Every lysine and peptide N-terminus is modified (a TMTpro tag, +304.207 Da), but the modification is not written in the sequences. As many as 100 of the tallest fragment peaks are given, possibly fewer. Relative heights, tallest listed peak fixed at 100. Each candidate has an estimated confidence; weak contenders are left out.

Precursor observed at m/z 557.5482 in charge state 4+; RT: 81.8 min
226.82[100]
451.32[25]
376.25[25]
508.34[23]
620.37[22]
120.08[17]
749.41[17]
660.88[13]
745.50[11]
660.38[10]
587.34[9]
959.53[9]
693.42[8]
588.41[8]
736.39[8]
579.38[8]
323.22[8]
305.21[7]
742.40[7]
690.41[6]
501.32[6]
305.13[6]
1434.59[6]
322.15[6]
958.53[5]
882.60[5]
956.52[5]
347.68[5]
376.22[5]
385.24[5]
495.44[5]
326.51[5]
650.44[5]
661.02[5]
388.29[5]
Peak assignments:
ion	m/z
y1+ +K	451.32
y2+ +G	508.34
y3+ +A	579.38
y4+ +N	693.42
b1+ +A	376.25
b3+ +PF	620.37
b4+ +E	749.41
immonium F	120.08
cleaved tag	305.21
Proposed peptide: APFEFGLGM[+15.9949]TYNAGK
Confidence: confident
Also possible: none
Molecular formula: C90[13C]14H157N19[15N]4O28S
Monoisotopic mass: 2226.1640 Da
Intensity explained: 36%
Backbone bonds with an ion: 7 of 14
Taxon: Bdellovibrio bacteriovorus

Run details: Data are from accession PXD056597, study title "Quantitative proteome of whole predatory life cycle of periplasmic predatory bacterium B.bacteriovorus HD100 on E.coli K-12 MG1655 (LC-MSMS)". The sample was prepared from Bdellovibrio bacteriovorus HD100. Enzymatic digestion was performed using trypsin. Instrument for these spectra: Orbitrap Fusion Lumos.